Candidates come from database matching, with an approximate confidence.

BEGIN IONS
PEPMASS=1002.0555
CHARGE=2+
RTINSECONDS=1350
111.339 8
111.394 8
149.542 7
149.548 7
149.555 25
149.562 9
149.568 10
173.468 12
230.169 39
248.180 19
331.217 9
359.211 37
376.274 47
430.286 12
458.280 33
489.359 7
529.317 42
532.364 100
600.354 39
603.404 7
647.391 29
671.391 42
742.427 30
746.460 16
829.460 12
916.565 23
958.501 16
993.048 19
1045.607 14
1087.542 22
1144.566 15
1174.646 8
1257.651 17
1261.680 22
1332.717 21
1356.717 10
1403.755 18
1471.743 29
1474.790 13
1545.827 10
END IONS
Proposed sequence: [TMT6plex]-EVAAAASEEGLVDGVK[TMT6plex] (confidence 99%)
Backbone bonds with an ion: 14 of 15; Precursor neutral mass: 2002.096 Da
Annotation: y1 = 376.274, y3 = 532.364, y4 = 647.391, y5 = 746.460, y7 = 916.565, y8 = 1045.607, y9 = 1174.646, y10 = 1261.680, y11 = 1332.717, y12 = 1403.755, y13 = 1474.790, y14 = 1545.827, b1 = 359.211, b2 = 458.280, b3 = 529.317, b4 = 600.354, b5 = 671.391, b6 = 742.427, b7 = 829.460, b8 = 958.501, b9 = 1087.542, b10 = 1144.566, b11 = 1257.651, b12 = 1356.717, b13 = 1471.743, a1 = 331.217, a2 = 430.286, precursor-H2O++ = 993.048, intact tag = 230.169

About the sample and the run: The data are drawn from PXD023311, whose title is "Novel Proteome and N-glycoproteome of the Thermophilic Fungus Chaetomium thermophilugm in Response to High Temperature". Taxon: Thermochaetoides thermophila. Sample details: strain: CGMCC 3.17990; material: mycelium; medium: CCM medium; time: 3 days growth; temperature: 30, 50 and 55 °C mixed in one TMT set; fraction: 4. Proteolysis: trypsin. Fragmentation was carried out by HCD, with Q Exactive Plus as the instrument.